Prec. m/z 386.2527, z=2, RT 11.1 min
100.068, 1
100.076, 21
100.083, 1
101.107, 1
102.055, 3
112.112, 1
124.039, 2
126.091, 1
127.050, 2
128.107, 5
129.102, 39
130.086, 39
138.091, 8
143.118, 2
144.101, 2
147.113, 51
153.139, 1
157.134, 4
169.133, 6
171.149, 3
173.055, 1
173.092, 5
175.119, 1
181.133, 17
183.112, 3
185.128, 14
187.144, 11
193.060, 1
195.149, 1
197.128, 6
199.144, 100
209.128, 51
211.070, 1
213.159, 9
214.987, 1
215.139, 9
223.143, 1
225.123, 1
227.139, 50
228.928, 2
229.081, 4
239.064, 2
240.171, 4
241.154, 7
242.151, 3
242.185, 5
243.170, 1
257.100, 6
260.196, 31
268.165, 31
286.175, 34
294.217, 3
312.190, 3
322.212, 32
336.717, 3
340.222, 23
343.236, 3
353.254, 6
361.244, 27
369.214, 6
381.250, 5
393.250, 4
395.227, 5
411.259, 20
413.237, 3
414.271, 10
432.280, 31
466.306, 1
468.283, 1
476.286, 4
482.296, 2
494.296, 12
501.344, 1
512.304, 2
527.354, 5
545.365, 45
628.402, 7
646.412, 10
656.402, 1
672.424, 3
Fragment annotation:
m/z 101.107: imm K
m/z 129.102: y1-H2O
m/z 130.086: y1-NH3
m/z 147.113: y1
m/z 183.112: b2-H2O
m/z 242.185: y2-H2O
m/z 243.170: y2-NH3
m/z 260.196: y2
m/z 312.190: int(TLP)
m/z 336.717: y6²⁺
m/z 343.236: y3-H2O
m/z 361.244: y3
m/z 393.250: b4-H2O
m/z 411.259: b4
m/z 413.237: int(TLPT)
m/z 494.296: b5-H2O
m/z 512.304: b5
m/z 672.424: y6
Candidate sequences:
- VTLPTIK (uncertain, 50%)
- VLLGELK (outside chance, 25%)
- something unlisted (outside chance, 25%)
Another sequence also explains some of the peaks.
Measured neutral mass: 770.491 Da

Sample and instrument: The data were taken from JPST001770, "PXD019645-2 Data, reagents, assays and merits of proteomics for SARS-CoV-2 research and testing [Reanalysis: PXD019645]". The study provides deep-scale proteomes of cell lines used in SARS-CoV-2 research (Calu-3, Caco-2, ACE2-transfected A549 and Vero E6) and follows proteome changes in Vero E6 cells on viral infection. It also builds spectral libraries for DIA and PRM assays of SARS-CoV-2 proteins. For digestion, trypsin was used. Instrument = Orbitrap Fusion Lumos.